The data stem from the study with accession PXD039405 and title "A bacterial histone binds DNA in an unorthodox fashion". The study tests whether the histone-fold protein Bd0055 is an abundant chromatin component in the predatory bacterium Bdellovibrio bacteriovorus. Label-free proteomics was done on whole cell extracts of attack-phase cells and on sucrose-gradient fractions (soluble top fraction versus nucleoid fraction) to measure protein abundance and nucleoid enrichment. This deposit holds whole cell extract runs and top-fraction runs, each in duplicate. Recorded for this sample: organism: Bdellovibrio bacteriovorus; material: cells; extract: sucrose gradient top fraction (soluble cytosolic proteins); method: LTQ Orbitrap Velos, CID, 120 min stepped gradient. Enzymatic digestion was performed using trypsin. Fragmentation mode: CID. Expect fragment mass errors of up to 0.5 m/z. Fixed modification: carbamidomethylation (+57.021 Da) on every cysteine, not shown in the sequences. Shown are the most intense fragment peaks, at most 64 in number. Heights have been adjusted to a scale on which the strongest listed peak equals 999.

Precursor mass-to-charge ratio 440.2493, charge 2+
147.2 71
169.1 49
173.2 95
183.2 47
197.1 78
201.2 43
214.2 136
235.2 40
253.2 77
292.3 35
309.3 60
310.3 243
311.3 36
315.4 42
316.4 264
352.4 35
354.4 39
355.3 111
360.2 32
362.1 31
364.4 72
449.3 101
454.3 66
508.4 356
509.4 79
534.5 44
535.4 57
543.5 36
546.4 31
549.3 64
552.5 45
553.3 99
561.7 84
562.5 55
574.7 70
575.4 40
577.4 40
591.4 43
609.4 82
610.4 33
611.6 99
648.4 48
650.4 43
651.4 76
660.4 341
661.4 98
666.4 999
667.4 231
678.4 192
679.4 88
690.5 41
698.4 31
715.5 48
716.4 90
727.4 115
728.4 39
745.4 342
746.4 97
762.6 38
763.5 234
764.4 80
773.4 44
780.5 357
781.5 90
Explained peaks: 147.2 = y1, 310.3 = y2, 508.4 = y4, 609.4 = y5, 666.4 = y6, 780.5 = y7, 214.2 = b2, 292.3 = y2-H2O, 591.4 = y5-H2O, 648.4 = y6-H2O, 763.5 = y7-NH3, 197.1 = b2-NH3, 253.2 = b3-H2O, 355.3 = b4-NH3, 454.3 = b5-NH3, 553.3 = b6-NH3, 715.5 = b7-H2O, 716.4 = b7-NH3, 509.4 = y4+i, 610.4 = y5+i, 667.4 = y6+i, 764.4 = y7-NH3+i, 781.5 = y7+i
Hits:
- VNGTVVYK (almost certain)
Modified residues: none | Formula: C40H66N10O12 | Matched intensity: 53% | Bonds covered: 6 of 7 | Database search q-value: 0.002